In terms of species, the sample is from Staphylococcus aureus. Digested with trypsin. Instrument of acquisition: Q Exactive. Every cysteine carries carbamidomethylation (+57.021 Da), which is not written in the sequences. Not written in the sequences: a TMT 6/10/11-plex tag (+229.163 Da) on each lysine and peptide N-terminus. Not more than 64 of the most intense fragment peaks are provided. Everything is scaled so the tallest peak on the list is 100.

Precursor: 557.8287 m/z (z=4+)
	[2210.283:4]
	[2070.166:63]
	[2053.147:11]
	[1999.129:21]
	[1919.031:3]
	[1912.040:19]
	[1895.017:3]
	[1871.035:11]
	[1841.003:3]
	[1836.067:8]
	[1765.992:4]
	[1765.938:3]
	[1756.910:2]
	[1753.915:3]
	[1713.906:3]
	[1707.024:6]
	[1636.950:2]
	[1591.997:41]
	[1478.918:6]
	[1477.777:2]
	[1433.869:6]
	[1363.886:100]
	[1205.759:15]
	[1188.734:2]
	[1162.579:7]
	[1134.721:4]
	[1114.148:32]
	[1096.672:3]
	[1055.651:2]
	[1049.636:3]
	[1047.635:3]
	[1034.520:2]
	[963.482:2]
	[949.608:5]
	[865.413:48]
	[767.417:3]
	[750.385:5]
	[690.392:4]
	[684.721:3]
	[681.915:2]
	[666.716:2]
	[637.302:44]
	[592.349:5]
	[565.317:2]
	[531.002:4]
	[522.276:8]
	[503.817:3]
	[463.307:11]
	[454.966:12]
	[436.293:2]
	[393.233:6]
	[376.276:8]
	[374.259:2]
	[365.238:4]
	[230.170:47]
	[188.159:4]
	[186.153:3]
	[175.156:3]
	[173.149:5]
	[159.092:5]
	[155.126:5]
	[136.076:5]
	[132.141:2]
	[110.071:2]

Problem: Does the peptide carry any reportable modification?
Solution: No, none to report.

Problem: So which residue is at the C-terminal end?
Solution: Lysine, K.

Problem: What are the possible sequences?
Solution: {"YEDLDGKKESK": "99%"}

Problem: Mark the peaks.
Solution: imm. Y (136.076), tag ion (230.170), a1 (365.238), y1 (376.276), b1 (393.233), y5+++ (436.293), y2 (463.307), b2 (522.276), y3 (592.349), b3 (637.302), b4 (750.385), b5 (865.413), y4 (949.608), y6 (1363.886), y7 (1478.918), y8 (1591.997), b8 (1636.950), y9 (1707.024), b9 (1765.992), y10 (1836.067)

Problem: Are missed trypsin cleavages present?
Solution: 2 in total, after K7 and K8.

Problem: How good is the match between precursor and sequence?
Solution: A theoretical m/z of 557.8291 puts the error at -0.6 ppm.

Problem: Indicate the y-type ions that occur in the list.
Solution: y1, y2, y3, y4, y5, y6, y7, y8, y9 and y10.